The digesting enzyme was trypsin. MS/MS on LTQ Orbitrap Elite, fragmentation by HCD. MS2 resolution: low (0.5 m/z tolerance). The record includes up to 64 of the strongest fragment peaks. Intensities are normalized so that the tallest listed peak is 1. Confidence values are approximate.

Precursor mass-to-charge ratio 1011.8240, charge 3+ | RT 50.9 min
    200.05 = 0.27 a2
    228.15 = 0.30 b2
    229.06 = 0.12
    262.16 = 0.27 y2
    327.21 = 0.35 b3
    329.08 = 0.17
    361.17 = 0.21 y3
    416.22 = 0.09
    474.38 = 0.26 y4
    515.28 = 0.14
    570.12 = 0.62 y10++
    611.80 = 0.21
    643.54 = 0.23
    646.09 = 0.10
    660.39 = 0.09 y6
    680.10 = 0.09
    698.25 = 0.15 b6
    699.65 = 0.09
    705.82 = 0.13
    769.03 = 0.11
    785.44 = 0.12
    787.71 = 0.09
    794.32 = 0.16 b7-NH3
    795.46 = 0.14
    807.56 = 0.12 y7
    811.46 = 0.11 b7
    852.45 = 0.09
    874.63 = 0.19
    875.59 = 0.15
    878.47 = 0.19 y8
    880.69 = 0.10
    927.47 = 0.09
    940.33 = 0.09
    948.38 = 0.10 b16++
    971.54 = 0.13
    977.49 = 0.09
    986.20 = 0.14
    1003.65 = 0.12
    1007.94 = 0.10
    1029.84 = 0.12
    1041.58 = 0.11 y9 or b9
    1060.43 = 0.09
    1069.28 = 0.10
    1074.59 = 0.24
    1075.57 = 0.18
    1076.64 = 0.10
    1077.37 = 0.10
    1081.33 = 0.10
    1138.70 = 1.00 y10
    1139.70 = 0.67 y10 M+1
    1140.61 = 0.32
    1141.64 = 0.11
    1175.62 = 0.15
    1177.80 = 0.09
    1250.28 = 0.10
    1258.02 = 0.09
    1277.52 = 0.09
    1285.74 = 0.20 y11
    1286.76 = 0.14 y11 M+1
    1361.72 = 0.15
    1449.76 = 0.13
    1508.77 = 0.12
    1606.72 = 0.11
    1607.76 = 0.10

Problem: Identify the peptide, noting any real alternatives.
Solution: NLVEQNITETLESNYM[Oxidation]PYAM[Oxidation]SVIVSR - confident, 99%

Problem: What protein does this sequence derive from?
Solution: DNA gyrase/topoisomerase IV subunit A (Ccel_1399, B8I1F5, Ruminiclostridium cellulolyticum), residues 5 to 30.

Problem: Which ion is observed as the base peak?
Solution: The identity of the m/z 1138.70 peak is y10: the last 10 residues (PYAMSVIVSR), charge 1+.

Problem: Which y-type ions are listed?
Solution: y2, y3, y4, y6, y7, y8, y10 and y11.